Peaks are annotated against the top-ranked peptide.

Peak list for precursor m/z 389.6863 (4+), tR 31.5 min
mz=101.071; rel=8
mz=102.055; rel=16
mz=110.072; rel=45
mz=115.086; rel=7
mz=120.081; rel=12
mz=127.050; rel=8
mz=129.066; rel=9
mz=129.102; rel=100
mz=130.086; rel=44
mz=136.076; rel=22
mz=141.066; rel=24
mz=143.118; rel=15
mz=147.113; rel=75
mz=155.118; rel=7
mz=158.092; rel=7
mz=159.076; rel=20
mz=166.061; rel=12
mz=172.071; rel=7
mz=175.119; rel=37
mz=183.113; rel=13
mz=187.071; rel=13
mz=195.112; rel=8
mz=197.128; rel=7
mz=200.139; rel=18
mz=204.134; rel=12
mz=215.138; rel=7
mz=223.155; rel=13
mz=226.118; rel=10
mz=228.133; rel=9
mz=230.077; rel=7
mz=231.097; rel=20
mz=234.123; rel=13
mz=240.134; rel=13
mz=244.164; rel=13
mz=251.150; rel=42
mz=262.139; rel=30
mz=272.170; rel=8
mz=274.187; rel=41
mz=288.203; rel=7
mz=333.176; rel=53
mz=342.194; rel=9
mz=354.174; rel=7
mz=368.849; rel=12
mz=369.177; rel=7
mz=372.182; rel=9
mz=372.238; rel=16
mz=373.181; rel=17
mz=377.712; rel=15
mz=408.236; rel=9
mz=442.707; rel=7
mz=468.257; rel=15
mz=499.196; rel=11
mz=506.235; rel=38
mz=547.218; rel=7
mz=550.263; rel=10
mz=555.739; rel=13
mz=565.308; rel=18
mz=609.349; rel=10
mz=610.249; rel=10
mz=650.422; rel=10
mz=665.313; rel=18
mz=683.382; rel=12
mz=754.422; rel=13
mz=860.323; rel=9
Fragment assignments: 147.113 is y1 +K, 262.139 is y2 +D, 333.176 is y3 +A, 251.150 is b2 +LH, 610.249 is b5 +EDD, 555.739 is b9^2, 129.102 is y1-H2O, 130.086 is y1-NH3, 223.155 is a2, 101.071 is immonium Q, 102.055 is immonium E, 110.072 is immonium H
Peptide call: LHEDDKEQDIADK, probability 0.99
Modifications: none | Elemental formula: C64H102N18O27 | Calculated mass: 1554.7162 Da | Precursor error: -0.1 ppm | Share of listed intensity explained: 40% | Protein match: Solute carrier family 12 member 2 (Slc12a2, P55012) | Location: 1106-1118 | Protein's organism: Mus musculus

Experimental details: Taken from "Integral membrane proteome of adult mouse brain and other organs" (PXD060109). The material is from Mus musculus. Conditions of this sample: genotype: wild type; material: skeletal muscle; extract: integral membrane fraction (carbonate-extracted); time: adult. The digestion used trypsin.